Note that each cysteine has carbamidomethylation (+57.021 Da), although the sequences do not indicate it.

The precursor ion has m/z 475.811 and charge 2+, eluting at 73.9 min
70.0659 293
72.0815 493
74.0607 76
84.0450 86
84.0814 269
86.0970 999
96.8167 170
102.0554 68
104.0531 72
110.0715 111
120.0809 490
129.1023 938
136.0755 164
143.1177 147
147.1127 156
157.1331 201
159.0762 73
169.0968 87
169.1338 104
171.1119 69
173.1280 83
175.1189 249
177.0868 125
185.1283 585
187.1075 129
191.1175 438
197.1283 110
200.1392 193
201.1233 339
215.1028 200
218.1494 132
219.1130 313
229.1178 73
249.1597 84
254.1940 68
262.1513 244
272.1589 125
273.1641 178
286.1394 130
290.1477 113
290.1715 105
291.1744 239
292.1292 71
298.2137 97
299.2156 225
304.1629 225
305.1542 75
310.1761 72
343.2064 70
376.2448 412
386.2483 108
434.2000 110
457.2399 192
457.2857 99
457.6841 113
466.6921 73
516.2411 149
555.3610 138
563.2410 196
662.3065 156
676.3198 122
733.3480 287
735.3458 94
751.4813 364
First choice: AKPVGLPLR
Chance of being right: 85%
Also possible: n/a
Formula: C44H79N13O10 | Backbone bonds with an ion: 3 of 8 | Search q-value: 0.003 | Measured neutral mass: 949.607 Da | Order not fixed by the main ion series: A1-K2, P3-V4, G5-L8
Explained peaks:
- 175.1189: y1
- 555.3610: y5
- 751.4813: y7
- 376.2448: y7++
- 200.1392: b2
- 70.0659: immonium P
- 72.0815: immonium V
- 84.0814: immonium K-NH3
- 86.0970: immonium L/I

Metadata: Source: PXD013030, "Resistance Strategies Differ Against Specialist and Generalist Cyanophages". Recorded for this sample: organism: Synechococcus; treatment: cyanophage infection. The digestion used trypsin. Instrument: Q Exactive; fragmentation: HCD.